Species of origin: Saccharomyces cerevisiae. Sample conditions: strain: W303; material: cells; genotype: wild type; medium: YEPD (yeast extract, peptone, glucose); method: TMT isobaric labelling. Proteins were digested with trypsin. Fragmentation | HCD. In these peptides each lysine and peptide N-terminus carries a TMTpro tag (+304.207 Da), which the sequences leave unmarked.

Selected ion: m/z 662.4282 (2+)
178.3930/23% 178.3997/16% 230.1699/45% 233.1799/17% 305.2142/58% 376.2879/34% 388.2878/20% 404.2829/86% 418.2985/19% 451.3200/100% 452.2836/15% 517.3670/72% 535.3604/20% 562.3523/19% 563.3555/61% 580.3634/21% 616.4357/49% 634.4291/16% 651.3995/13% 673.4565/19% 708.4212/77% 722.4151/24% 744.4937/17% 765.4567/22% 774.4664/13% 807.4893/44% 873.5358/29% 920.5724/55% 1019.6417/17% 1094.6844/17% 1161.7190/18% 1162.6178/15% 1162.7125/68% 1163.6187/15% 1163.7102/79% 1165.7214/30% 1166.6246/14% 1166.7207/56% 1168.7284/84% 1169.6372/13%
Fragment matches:
y1 451.3200
y2 580.3634
y3 651.3995
y4 708.4212
y5 807.4893
y6 920.5724
b1 404.2829
b2 517.3670
b3 616.4357
b4 673.4565
b5 744.4937
b6 873.5358
y2-H2O 562.3523
a1 376.2879
intact tag 305.2142
Candidate: VLVGAEK (very high, 99%)
Modified residues: only the fixed ones | Formula: C48[13C]14H108N10[15N]4O16 | Error: -0.0 ppm | Matched intensity: 48% | Backbone bonds with an ion: 6 of 6 | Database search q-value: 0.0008 | Protein match: Eisosome protein 1 (EIS1, Q05050) | Protein's organism: Saccharomyces cerevisiae | Order taken from the database: none